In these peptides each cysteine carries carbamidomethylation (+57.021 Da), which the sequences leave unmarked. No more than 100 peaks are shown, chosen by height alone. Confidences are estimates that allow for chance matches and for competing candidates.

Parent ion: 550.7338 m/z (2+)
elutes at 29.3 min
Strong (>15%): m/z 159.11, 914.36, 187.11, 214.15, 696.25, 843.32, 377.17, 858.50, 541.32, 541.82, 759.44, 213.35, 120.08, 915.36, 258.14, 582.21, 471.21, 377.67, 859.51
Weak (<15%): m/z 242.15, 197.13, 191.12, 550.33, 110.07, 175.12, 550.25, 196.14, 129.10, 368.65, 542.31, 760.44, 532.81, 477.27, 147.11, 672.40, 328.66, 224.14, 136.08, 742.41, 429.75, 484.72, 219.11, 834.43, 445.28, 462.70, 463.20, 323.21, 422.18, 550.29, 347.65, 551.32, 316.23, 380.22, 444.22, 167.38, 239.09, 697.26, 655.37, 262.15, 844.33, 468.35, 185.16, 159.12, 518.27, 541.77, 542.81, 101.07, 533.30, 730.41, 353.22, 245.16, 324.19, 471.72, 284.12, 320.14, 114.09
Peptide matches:
1) SVAFNCSCR (prob. 99%)
PTMs: only the fixed ones; Mass error: -0.8 ppm; Share of listed intensity explained: 41%; Bonds covered: 6 of 8; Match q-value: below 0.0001; From protein: Signal-induced proliferation-associated 1-like protein 1 (Sipa1l1, Q8C0T5); Protein positions: 894-902; Observed mass: 1099.453 Da
Fragment matches: 120.08: imm. F, 159.11: a2, 175.12: y1, 187.11: b2, 191.12: internal-AF-CO, 219.11: internal-AF, 258.14: b3, 422.18: y3, 582.21: y4, 696.25: y5, 697.26: y5 M+1, 843.32: y6, 844.33: y6 M+1, 914.36: y7, 915.36: y7 M+1

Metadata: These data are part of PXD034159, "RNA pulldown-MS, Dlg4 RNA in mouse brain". Origin (species): Mus musculus. The digestion used trypsin. Spectrometer: Q Exactive HF.